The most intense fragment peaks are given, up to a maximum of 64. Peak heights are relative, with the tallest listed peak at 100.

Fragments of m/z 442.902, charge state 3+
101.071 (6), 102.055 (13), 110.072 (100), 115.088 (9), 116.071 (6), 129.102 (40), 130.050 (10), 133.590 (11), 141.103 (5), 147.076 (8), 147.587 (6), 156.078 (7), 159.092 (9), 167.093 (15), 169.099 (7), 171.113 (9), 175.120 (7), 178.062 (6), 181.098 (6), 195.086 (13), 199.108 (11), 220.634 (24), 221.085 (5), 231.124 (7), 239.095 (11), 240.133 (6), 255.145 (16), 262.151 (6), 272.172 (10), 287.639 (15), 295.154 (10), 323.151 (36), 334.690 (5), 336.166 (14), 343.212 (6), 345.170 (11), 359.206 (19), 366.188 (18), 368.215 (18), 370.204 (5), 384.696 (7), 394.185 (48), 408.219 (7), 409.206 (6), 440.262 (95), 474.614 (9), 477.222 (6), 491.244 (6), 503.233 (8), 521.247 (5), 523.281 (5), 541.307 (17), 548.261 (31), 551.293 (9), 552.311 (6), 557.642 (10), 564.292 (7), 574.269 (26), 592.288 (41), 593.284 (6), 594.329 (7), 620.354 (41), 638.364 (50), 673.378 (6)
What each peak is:
175.120,y1 +R
272.172,y2 +P
343.212,y3 +A
440.262,y4 +P
220.634,y4 2+
541.307,y5 +T
638.364,y6 +P
368.215,y7 2+ +P
323.151,b4
394.185,b5 +A
491.244,b6 +P
592.288,b7 +T
345.170,b8 2+ +P
255.145,y2-NH3
262.151,y5-H2O 2+
620.354,y6-H2O
359.206,y7-H2O 2+
574.269,b7-H2O
287.639,b7-H2O 2+
336.166,b8-H2O 2+
384.696,b9-H2O 2+
101.071,a2
295.154,a4
366.188,a5
564.292,a7
141.103,internal-AP-CO
167.093,internal-GH-CO
169.099,internal-AP
171.113,internal-PT-CO
181.098,internal-PT-H2O
195.086,internal-GH
199.108,internal-PT
110.072,Imm-H
593.284,b7 iso1
Suggested sequence: AGGHAPTPPTPAPR (confidence 99%)
PTMs: none
Formula: C58H91N19O17
Calculated monoisotopic mass: 1325.6840 Da
Explained intensity: 72%
From protein: Programmed cell death 6-interacting protein (PDCD6IP, Q8WUM4)
Protein positions: 732-745
Taxon: Homo sapiens

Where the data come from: The specimen is from Homo sapiens. These are peptides measured without any protease digest. Mass spectrometer used: Q Exactive HF.